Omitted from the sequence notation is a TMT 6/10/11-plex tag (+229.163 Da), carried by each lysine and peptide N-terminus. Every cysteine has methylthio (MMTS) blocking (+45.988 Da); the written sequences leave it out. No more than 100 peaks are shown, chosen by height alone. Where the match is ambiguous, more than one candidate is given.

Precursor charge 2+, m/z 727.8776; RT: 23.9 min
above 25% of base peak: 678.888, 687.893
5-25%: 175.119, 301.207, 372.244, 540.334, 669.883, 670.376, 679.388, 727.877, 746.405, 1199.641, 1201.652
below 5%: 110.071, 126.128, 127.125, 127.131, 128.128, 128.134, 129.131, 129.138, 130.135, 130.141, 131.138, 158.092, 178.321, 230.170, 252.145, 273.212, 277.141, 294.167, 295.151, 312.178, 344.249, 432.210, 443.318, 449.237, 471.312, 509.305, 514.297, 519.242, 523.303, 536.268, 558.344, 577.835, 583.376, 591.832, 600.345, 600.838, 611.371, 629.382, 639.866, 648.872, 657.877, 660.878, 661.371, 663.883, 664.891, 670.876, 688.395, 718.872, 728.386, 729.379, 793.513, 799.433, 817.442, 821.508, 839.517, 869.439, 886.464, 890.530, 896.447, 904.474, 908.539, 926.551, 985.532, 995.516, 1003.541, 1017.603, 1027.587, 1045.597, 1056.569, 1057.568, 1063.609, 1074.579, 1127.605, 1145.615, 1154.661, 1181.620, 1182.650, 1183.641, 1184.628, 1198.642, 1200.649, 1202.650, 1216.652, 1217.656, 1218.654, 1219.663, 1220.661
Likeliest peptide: AAVS(ph)APLSHHR
Probability: 0.99
PTMs: phosphorylation on S4
Elemental formula: C57[13C]4H101N19[15N]O19P
Error: +0.9 ppm
Matched intensity: 66%
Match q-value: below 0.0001
Taxon: Mus musculus
Assigned peaks:
110.071: imm. H
126.128: reporter ion
127.125: reporter ion
127.131: reporter ion
128.128: reporter ion
128.134: reporter ion
129.131: reporter ion
129.138: reporter ion
130.135: reporter ion
130.141: reporter ion
131.138: reporter ion
158.092: y1-NH3
175.119: y1
230.170: tag ion
273.212: a1
294.167: y2-H2O
295.151: y2-NH3
301.207: b1
312.178: y2
344.249: a2
372.244: b2
432.210: y3-NH3
443.318: a3
449.237: y3
471.312: b3
519.242: y4-NH3
523.303: b9-H3PO4++
536.268: y4
540.334: b4-H3PO4
591.832: b10-H3PO4++
611.371: b5-H3PO4
678.888: precursor-H3PO4++
679.388: precursor-H3PO4++ iso1
718.872: precursor-H2O++
727.877: precursor++
746.405: y6
799.433: y7-H2O
817.442: y7
821.508: b7-H3PO4
886.464: y8-H3PO4
908.539: b8-H3PO4
985.532: y9-H3PO4
1045.597: b9-H3PO4
1056.569: y10-H3PO4
1057.568: y10-H3PO4 iso1
1182.650: b10-H3PO4

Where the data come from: Biological source: Mus musculus. The proteins had been digested by trypsin. Mass spectrometer: Orbitrap Fusion Lumos.